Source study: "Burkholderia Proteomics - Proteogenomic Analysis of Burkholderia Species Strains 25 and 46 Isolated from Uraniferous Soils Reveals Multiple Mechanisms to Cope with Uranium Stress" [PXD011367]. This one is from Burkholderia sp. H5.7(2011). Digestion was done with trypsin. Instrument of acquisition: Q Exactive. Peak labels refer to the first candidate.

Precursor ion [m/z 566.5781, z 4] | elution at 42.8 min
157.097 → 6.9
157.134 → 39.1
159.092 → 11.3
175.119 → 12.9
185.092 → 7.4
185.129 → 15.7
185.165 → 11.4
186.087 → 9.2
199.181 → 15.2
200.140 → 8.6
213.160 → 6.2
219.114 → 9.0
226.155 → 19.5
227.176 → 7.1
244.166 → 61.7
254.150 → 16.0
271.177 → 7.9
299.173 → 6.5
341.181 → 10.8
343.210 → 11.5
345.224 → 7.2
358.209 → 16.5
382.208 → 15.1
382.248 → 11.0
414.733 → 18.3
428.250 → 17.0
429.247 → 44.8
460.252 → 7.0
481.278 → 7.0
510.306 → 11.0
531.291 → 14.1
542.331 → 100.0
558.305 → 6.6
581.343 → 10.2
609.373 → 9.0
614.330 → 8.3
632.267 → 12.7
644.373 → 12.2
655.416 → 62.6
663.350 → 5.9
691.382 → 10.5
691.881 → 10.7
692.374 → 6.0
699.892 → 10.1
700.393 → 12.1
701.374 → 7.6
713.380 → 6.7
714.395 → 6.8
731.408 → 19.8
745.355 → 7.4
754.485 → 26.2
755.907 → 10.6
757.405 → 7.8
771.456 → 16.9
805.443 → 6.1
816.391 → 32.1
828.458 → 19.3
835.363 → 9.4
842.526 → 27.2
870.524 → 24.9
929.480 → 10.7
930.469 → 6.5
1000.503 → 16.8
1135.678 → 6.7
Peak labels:
244.17 y2
358.21 y3
429.25 y4
542.33 y5
655.42 y6
754.49 y7
1135.68 y11
185.13 b2
428.25 b4
614.33 b5
816.39 b7
929.48 b8
1000.50 b9
691.38 b13^2
226.16 y2-H2O
341.18 y3-NH3
157.13 a2
157.10 int GV
185.17 int VI-CO
186.09 int AN
199.18 int II-CO
200.14 int AK
213.16 int VI
227.18 int II
254.15 int PGV
299.17 int IAN
382.21 int PGVQ
382.25 int KPGV
481.28 int PGVQV
159.09 imm W
691.88 b13^2+i
Best match: AIKDWSDLAKPGVQVIIANPK
Probability correct: 0.99
PTMs: none | Error: +4.3 ppm | Share of listed intensity explained: 64% | Cleavages seen: 14 of 20 | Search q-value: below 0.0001 | Neutral mass: 2262.283 Da